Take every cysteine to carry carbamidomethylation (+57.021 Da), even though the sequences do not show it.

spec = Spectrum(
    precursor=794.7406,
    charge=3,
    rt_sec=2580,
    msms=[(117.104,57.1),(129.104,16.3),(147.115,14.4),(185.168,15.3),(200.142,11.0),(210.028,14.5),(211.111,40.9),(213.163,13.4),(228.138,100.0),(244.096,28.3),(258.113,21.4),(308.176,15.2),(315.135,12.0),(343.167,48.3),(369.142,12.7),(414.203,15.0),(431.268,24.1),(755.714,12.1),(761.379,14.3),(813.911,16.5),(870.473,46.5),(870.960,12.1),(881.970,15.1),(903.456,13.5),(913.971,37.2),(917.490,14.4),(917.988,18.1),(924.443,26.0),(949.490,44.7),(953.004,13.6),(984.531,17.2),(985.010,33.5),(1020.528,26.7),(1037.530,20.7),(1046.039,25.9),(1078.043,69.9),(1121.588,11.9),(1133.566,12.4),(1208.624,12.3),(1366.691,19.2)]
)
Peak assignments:
- 147.115: y(1)
- 431.268: y(4)
- 870.473: y(8)
- 984.531: y(9)
- 1121.588: y(10)
- 1208.624: y(11)
- 1366.691: y(13)
- 813.911: y(15)^2
- 913.971: y(17)^2
- 949.490: y(18)^2
- 985.010: y(19)^2
- 1020.528: y(20)^2
- 1078.043: y(21)^2
- 228.138: b(2)
- 343.167: b(3)
- 414.203: b(4)
- 129.104: y(1)-H2O
- 881.970: y(17)-CH4SO^2
- 917.490: y(18)-CH4SO^2
- 953.004: y(19)-CH4SO^2
- 1046.039: y(21)-CH4SO^2
- 1133.566: y(22)-NH3^2
- 211.111: b(2)-NH3
- 200.142: a(2)
- 244.096: internal-QD
- 258.113: internal-DAA
- 315.135: internal-QDA
- 917.988: y(18)-CH4SO^2 isotope
Putative peptide: VQDAAASIM(ox)ISASHNPVQDNGIK 99%
Monoisotopic mass: 2381.1645 Da
Precursor mass error: +14.9 ppm
Matched intensity: 77%
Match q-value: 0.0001
Protein match: Phosphoglucosamine mutase (glmM, A0A1D2JTH2)
Protein positions: 90-112
Organism: Brochothrix thermosphacta
Residues whose order the peaks leave open: V1-Q2, S7-I8, M9-I10, S11-A12, P16-D19, N20-I22
Apparently also in the isolation window: IGHPIKEATPDSVIYADGEELK [z=3] - b(3) 308.176, y(7) 761.379, y(8) 924.443, y(9) 1037.530

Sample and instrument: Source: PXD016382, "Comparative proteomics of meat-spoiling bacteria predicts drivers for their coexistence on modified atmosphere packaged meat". Sample conditions: material: bacterial cells; medium: meat simulation medium; time: exponential growth phase. For digestion, trypsin was used. Recorded with HCD fragmentation (instrument: Q Exactive HF-X).